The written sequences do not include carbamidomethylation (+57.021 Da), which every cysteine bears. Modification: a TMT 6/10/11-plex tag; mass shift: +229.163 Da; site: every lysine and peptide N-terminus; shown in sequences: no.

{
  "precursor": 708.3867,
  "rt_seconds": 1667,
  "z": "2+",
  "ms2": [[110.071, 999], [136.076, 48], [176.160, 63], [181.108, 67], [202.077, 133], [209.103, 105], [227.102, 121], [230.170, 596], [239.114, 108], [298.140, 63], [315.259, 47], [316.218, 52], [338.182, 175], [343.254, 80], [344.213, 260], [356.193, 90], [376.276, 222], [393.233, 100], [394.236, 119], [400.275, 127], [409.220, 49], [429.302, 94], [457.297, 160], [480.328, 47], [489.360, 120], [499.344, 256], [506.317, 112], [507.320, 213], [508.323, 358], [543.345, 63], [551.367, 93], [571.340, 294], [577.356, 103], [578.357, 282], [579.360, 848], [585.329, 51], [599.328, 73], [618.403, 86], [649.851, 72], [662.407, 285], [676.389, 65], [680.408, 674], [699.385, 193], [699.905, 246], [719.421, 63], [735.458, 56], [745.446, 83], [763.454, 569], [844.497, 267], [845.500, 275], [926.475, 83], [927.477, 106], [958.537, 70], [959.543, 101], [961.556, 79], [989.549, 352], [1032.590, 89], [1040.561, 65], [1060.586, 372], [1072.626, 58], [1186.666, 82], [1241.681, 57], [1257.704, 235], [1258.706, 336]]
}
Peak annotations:
110.071	imm H
136.076	imm Y
230.170	cleaved tag
298.140	int. PEA
338.182	y3-H2O
356.193	y3
400.275	b2
409.220	y4-H2O
499.344	b3
599.328	b9(2+)
649.851	b10(2+)
662.407	b4
699.385	p-H2O(2+)
735.458	a5
745.446	b5-H2O
763.454	b5
961.556	a7
989.549	b7
1032.590	a8
1060.586	b8
Matches:
1. GLVYTPEAHTV (confidence 99%)
PTMs: only the fixed ones | Molecular formula: C62[13C]4H103N14[15N]O19 | Intensity explained: 39% | Bonds covered: 8 of 10 | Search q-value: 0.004 | Observed mass: 1414.759 Da | Termini: one end was not made by the enzyme | Order not fixed by the main ion series: G1-L2, P6-E7

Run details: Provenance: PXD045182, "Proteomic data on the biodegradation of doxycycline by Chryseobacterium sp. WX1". The material is from Chryseobacterium sp. P567. A doxycycline-degrading bacterium, Chryseobacterium sp. WX1, was studied to understand the molecular basis of doxycycline degradation. Cells were grown in triplicate in degradation medium with or without doxycycline (50 mg/L) for 24 h, and proteomes were compared by TMT-labelled quantitative proteomics, with the pooled TMT sample fractionated into 14 runs. Sample details: strain: WX1; material: cells; time: 24 h; medium: doxycycline degradation medium. Enzyme used for proteolysis: trypsin. Spectra from Orbitrap Exploris 480, fragmentation method HCD.